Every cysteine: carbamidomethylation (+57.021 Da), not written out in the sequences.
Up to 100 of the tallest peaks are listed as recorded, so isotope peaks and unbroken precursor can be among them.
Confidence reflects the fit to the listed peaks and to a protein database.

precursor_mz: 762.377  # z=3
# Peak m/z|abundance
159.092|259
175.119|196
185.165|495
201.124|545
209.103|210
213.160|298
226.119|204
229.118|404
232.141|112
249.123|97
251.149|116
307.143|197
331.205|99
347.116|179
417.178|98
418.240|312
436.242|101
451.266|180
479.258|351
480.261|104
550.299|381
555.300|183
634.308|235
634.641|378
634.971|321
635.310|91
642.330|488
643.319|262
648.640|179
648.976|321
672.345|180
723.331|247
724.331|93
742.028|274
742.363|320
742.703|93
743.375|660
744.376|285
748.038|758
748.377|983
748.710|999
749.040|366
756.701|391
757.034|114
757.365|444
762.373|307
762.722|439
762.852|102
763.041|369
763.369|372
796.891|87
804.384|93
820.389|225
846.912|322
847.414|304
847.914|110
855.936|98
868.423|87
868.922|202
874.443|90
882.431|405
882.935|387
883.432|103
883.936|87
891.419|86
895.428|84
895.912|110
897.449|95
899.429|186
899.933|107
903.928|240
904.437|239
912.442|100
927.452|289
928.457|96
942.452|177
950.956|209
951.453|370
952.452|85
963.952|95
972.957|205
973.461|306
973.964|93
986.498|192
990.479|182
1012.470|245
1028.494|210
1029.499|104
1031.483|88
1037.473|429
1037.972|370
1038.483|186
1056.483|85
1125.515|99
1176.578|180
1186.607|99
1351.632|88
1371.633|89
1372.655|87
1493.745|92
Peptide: [+43.0058]-DILHATFEESLDKTSHSVGR
Est. probability: 0.99
Calculated monoisotopic mass: 2284.1084 Da | Explained intensity: 31% | Backbone bonds with an ion: 14 of 19 | Organism: Homo sapiens
Fragment assignments:
175.119 y1
232.141 y2
331.205 y3
418.240 y4
436.242 y8++
550.299 y10++
555.300 y5
634.308 y17+++
634.641 y17+++ 13C
634.971 y17+++ 13C2
635.310 y17+++ 13C3
642.330 y6
743.375 y7
744.376 y7 13C
756.701 precursor-NH3+++
757.034 precursor-NH3+++ 13C
762.373 precursor+++
846.912 y15++
847.414 y15++ 13C
847.914 y15++ 13C2
882.431 y16++
882.935 y16++ 13C
883.432 y16++ 13C2
883.936 y16++ 13C3
942.452 y17-NH3++
950.956 y17++
951.453 y17++ 13C
986.498 y9
1186.607 y11

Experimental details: Species sampled: Homo sapiens. Sample conditions: strain: LoVo. Peptides were generated by digestion with trypsin. The experiment used HCD for fragmentation.